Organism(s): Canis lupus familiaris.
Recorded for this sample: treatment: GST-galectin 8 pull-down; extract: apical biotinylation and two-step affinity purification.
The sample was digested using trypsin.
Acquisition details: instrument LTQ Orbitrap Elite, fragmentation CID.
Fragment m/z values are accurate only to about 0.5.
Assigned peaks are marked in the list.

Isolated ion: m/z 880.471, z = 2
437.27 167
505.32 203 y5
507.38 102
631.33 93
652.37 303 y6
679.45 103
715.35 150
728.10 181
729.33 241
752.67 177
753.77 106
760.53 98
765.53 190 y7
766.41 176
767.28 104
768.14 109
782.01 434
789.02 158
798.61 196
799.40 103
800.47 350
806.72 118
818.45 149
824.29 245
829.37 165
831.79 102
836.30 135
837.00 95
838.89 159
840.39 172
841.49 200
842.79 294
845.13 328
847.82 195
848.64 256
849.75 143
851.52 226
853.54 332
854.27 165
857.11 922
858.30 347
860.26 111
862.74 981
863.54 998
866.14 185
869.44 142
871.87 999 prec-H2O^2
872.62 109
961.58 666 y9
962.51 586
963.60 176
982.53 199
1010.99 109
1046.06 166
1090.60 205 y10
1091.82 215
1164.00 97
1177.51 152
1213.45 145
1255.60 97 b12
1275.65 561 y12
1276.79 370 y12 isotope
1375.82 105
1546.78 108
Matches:
* QVASVGQEPVLFSGSVR [highly likely, 90%]
Modifications: none | Formula: C77H126N22O25 | Cleavages seen: 6 of 16 | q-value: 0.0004 | Order taken from the database: Q1-V5, G6-Q7, P9-V10, S13-R17